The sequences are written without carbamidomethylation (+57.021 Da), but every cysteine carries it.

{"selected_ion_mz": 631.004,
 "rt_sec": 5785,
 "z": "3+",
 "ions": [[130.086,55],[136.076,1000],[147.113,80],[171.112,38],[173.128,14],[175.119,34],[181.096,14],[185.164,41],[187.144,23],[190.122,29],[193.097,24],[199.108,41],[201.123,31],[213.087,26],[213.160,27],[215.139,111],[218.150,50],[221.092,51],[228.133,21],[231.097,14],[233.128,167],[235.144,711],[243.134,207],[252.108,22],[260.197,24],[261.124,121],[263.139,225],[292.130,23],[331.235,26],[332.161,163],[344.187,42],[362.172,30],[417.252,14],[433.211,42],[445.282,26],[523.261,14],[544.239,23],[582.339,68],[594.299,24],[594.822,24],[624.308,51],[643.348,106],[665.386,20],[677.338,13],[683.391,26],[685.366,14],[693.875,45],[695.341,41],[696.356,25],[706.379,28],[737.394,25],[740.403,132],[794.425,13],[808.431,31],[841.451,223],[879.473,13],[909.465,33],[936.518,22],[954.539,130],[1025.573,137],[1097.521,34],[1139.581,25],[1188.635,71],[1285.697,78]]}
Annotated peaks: 136.08 imm. Y | 235.14 a2 | 263.14 b2 | 841.45 y8 | 243.13 internal LE | 233.13 internal PY-CO | 332.16 internal PYA | 1025.57 y10 | 740.40 y7 | 954.54 y9 | 261.12 internal PY | 215.14 internal LT | 643.35 y12²⁺ | 147.11 y1 | 1285.70 y12 | 1188.64 y11 | 582.34 y5 | 130.09 y1-NH3 | 218.15 y2 | 693.88 y13²⁺ | 433.21 internal TPYA | 199.11 internal TP | 185.16 internal VL-CO | 171.11 internal TP-CO | 201.12 y2-NH3 | 362.17 internal TPY | 213.16 internal VL | 683.39 y6 | 213.09 internal ET-H2O | 445.28 y4 | 331.24 y3 | 594.82 y11²⁺ | 187.14 internal LT-CO | 252.11 internal HN | 936.52 y9-H2O | 228.13 internal NL | 231.10 internal ET | 181.10 internal TP-H2O
Sequence: YVLETPYALTGTHNLAK, probability 99%
Molecular formula: C87H135N21O26; Theoretical neutral mass: 1889.9887 Da; Matched intensity: 86%; Cleavages seen: 14 of 16; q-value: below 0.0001; Stretches of unproven order: Y1-V2, L3-E4

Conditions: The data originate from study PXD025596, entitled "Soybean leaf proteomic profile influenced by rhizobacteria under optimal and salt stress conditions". Sample species: Glycine max. Digestion was done with trypsin. The mass spectrometer used for acquisition was Q Exactive HF.